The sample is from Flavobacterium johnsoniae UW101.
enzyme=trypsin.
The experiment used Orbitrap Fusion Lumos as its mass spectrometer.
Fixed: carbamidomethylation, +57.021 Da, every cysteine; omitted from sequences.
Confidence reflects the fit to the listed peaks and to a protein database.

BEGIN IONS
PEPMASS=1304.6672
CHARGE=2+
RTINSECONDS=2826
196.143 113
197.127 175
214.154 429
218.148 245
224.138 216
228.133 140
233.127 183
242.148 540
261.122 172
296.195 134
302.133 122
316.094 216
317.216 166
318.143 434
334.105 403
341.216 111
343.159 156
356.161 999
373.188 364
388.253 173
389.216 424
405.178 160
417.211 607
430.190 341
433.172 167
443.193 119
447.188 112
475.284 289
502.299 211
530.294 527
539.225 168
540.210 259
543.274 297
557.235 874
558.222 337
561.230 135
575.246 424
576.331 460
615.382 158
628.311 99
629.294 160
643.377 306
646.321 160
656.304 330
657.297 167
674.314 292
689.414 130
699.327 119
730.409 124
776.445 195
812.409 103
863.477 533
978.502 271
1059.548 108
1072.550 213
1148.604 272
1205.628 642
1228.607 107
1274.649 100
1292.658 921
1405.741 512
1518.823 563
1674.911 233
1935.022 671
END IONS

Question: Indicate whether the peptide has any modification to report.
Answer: Modifications to report: none.

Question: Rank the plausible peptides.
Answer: QLMSDVPYGVLLSGGLDSSITSAVAK
Posterior probability: 99%

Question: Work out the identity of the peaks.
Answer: internal VP at 197.127, a2 at 214.154, y2 at 218.148, b2-18 at 224.138, internal GGL at 228.133, internal PY-28 at 233.127, b2 at 242.148, internal PY at 261.122, internal SDV at 302.133, internal MSD-18 at 316.094, y3 at 317.216, internal PYG at 318.143, internal MSD at 334.105, internal GGLD at 343.159, b3-17 at 356.161, b3 at 373.188, y4 at 388.253, internal VPYG at 417.211, internal MSDV at 433.172, b4-17 at 443.193, internal LMSD at 447.188, y5 at 475.284, internal PYGVL at 530.294, b5-18 at 557.235, b5-17 at 558.222, b5 at 575.246, y6 at 576.331, internal PYGVLL at 643.377, a6 at 646.321, b6-18 at 656.304, b6 at 674.314, y7 at 689.414, y8 at 776.445, y9 at 863.477, y10 at 978.502, y12 at 1148.604, y13 at 1205.628, y14-18 at 1274.649, y14 at 1292.658, y15 at 1405.741, y16 at 1518.823, y18 at 1674.911, y20 at 1935.022

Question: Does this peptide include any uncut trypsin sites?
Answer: Zero missed sites.